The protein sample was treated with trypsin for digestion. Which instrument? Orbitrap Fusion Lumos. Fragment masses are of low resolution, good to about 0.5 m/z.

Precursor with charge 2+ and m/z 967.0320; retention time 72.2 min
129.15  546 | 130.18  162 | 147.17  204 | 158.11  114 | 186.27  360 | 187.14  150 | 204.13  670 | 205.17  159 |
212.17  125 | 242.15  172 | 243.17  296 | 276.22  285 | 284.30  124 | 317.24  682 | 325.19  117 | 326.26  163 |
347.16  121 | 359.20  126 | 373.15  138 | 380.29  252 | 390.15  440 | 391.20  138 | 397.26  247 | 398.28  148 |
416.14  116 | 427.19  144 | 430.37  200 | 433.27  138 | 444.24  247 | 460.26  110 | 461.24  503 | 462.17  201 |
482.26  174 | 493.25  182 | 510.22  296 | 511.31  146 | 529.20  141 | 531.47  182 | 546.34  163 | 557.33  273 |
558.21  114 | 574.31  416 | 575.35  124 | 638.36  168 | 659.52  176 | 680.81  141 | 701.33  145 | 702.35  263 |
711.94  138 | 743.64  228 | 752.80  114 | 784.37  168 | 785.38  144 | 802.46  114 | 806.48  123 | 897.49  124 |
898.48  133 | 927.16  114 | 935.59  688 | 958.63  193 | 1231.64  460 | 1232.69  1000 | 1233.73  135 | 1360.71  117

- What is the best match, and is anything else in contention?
  - NAGM[Oxidation]ALKPGGTLFGATILGK: 0.99

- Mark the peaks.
  317.24 -> y3, 204.13 -> y2, 129.15 -> y1-18, 461.24 -> b5, 1231.64 -> y13, 390.15 -> b4, 574.31 -> b6, 186.27 -> b2 or y2-18, 243.17 -> b3, 557.33 -> b6-17, 702.35 -> b7, 444.24 -> b5-17, 147.17 -> y1, 462.17 -> b5 iso1, 430.37 -> y4, 531.47 -> y5, 659.52 -> y7, 546.34 -> a6, 391.20 -> b4 iso1, 373.15 -> b4-17, 433.27 -> a5, 575.35 -> b6 iso1, 806.48 -> y8, 158.11 -> a2, 558.21 -> b6-17 iso1

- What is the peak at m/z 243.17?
  The peak at m/z 243.17 comes from b3, that is, the first 3 residues (NAG), charge 1+.

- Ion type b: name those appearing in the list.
  b3, b4, b5, b6 and b7.

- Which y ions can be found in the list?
  y1, y2, y3, y4, y5, y7, y8 and y13.

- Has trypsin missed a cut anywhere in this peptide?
  Zero.